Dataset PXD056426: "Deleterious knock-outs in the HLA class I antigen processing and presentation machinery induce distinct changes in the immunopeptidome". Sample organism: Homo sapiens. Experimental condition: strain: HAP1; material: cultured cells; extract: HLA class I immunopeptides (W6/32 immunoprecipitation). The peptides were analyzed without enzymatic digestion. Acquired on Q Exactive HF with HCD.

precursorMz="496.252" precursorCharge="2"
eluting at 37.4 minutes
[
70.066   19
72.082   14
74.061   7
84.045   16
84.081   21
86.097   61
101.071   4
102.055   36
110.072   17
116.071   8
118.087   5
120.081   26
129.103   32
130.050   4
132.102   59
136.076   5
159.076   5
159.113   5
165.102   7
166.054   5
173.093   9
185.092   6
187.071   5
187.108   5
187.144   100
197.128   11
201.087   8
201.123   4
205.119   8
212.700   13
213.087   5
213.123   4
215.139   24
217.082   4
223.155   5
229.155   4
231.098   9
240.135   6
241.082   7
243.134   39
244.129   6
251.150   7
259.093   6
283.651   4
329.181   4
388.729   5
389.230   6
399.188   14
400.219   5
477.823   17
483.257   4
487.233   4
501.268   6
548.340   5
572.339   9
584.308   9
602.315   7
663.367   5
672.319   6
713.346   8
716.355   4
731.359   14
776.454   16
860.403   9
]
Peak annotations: {"74.06": "immonium T", "84.05": "immonium E-H2O", "84.08": "immonium K-NH3", "86.10": "immonium L/I", "102.06": "immonium E", "132.10": "y1", "240.14": "b2-H2O", "243.13": "y2-H2O", "244.13": "internal-AAT", "329.18": "b3", "400.22": "b4", "483.26": "b5-H2O", "501.27": "b5", "584.31": "b6-H2O", "602.32": "b6", "713.35": "b7-H2O", "731.36": "b7", "860.40": "b8"}
Potential peptides:
- KEAATTEEL (almost certain, 99%)
Modifications: none
Theoretical neutral mass: 990.4870 Da
Share of listed intensity explained: 39%
Bond coverage: 6 of 8
Source protein: Nesprin-2 (SYNE2, Q8WXH0)
Organism: Homo sapiens
Observed mass: 990.489 Da